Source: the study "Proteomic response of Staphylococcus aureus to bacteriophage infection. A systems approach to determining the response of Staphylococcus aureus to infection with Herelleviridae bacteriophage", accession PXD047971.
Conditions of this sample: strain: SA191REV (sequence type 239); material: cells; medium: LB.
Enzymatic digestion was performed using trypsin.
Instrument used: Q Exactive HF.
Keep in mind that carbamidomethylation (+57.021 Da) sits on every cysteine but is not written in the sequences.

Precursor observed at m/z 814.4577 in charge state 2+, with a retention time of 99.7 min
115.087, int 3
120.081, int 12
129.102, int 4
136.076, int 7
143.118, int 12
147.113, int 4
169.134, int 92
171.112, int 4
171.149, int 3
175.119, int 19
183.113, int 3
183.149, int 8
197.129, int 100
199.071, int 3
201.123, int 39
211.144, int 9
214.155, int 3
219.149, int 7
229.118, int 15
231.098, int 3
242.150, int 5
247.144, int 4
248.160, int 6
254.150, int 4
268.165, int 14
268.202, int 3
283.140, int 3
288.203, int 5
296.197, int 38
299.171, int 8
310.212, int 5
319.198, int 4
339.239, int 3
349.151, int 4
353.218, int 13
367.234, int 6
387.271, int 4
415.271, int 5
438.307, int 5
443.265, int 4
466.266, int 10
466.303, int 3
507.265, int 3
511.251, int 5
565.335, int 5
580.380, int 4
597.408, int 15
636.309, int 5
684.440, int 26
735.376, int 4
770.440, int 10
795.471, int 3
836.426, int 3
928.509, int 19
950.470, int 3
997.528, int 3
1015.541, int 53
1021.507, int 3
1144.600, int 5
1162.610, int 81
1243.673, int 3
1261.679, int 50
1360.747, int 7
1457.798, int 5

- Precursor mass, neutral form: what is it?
  Using (m/z − 1.00728) × 2, the mass is 1626.901 Da.

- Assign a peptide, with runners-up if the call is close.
  GIPVVFSDESPIVIR - 99%

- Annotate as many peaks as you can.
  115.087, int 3 [none]
120.081, int 12 [imm F]
129.102, int 4 [none]
136.076, int 7 [none]
143.118, int 12 [a2]
147.113, int 4 [none]
169.134, int 92 [internal PV-CO]
171.112, int 4 [b2]
171.149, int 3 [none]
175.119, int 19 [y1]
183.113, int 3 [none]
183.149, int 8 [internal IP-CO]
197.129, int 100 [internal PV]
199.071, int 3 [none]
201.123, int 39 [none]
211.144, int 9 [internal IP]
214.155, int 3 [none]
219.149, int 7 [internal VF-CO]
229.118, int 15 [none]
231.098, int 3 [none]
242.150, int 5 [none]
247.144, int 4 [internal VF]
248.160, int 6 [none]
254.150, int 4 [none]
268.165, int 14 [b3]
268.202, int 3 [none]
283.140, int 3 [none]
288.203, int 5 [y2]
296.197, int 38 [internal PVV]
299.171, int 8 [none]
310.212, int 5 [internal IPV]
319.198, int 4 [none]
339.239, int 3 [a4]
349.151, int 4 [none]
353.218, int 13 [none]
367.234, int 6 [b4]
387.271, int 4 [y3]
415.271, int 5 [none]
438.307, int 5 [a5]
443.265, int 4 [internal PVVF]
466.266, int 10 [none]
466.303, int 3 [b5]
507.265, int 3 [none]
511.251, int 5 [none]
565.335, int 5 [none]
580.380, int 4 [y5-NH3]
597.408, int 15 [y5]
636.309, int 5 [none]
684.440, int 26 [y6]
735.376, int 4 [none]
770.440, int 10 [none]
795.471, int 3 [y7-H2O]
836.426, int 3 [none]
928.509, int 19 [y8]
950.470, int 3 [none]
997.528, int 3 [y9-H2O]
1015.541, int 53 [y9]
1021.507, int 3 [none]
1144.600, int 5 [y10-H2O]
1162.610, int 81 [y10]
1243.673, int 3 [y11-H2O]
1261.679, int 50 [y11]
1360.747, int 7 [y12]
1457.798, int 5 [y13]